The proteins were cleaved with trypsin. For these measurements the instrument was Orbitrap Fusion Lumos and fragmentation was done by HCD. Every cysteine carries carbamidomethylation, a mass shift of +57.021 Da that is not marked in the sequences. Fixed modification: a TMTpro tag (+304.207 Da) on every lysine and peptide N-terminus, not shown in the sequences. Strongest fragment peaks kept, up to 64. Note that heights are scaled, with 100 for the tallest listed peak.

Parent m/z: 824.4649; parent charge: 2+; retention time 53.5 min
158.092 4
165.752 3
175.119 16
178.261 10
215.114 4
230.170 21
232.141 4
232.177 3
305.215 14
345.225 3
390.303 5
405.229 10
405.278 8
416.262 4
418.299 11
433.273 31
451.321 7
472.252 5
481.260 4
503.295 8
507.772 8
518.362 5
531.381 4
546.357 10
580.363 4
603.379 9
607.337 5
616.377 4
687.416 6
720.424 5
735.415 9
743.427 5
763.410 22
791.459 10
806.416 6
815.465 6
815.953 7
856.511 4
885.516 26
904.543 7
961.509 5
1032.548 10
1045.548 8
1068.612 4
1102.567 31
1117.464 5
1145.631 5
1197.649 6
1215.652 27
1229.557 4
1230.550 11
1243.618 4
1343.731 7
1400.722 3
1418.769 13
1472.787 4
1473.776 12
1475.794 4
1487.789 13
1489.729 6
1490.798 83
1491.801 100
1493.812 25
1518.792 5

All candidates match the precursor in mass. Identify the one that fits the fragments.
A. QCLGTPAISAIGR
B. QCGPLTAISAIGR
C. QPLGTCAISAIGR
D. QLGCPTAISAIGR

D
Matches among the b and y ions: 14 for A, 12 for B, 12 for C and 18 for D.

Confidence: 99%
What each peak is:
  158.092 y1-NH3
  175.119 y1
  215.114 y2-NH3
  232.141 y2
  305.215 cleaved tag
  345.225 y3
  405.278 a1
  416.262 y4
  433.273 b1
  503.295 y5
  518.362 a2
  546.357 b2
  603.379 b3
  616.377 y6
  687.416 y7
  735.415 a4
  763.410 b4
  815.953 precursor-NH3^2
  885.516 y9
  961.509 b6
  1032.548 b7
  1045.548 y10
  1102.567 y11
  1145.631 b8
  1197.649 y12-H2O
  1215.652 y12